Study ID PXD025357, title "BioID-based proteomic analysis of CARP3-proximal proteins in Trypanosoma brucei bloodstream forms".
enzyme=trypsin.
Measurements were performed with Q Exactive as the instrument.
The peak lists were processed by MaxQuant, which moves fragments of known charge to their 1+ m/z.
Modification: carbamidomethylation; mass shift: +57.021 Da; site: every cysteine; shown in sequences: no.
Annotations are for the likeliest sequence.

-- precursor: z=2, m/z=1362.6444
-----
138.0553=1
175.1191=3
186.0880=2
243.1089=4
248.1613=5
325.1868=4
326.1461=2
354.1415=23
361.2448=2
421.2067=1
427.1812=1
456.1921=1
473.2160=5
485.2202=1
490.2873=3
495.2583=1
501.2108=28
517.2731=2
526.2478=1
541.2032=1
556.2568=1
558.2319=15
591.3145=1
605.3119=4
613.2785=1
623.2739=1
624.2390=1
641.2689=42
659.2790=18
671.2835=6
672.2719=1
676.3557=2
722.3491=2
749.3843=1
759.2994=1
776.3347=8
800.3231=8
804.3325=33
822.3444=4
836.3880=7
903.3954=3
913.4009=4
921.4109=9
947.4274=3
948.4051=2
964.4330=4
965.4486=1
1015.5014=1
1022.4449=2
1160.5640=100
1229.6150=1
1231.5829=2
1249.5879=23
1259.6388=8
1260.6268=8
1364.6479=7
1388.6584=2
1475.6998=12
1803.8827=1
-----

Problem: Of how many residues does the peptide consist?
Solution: The peptide has 25 residues.

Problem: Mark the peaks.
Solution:
ion	m/z
y2	248.16
y3	361.24
y4	490.29
y5	605.31
y6	676.36
y7	836.39
y10	1160.56
y11	1259.64
y13	1475.70
y16	1803.88
b4	354.14
b5	501.21
b6	558.23
b7	659.28
b8	822.34
b9	921.41
b12	1249.59
b6-NH3	541.20
b7-H2O	641.27
b8-H2O	804.33
b9-H2O	903.40
b12-H2O	1231.58
a4	326.15
a5	473.22
internal GQ	186.09
internal GGQ	243.11
internal PVQ	325.19
internal GTYV	421.21
internal PVQC	485.22
internal PVQCA	556.26
internal PVQCAD	671.28

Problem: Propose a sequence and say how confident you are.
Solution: {"[-17.0265]-QGGQFGTYVTNLSEVPVQCADEITK": "99%"}

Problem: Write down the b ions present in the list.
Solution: b4, b5, b6, b7, b8, b9 and b12.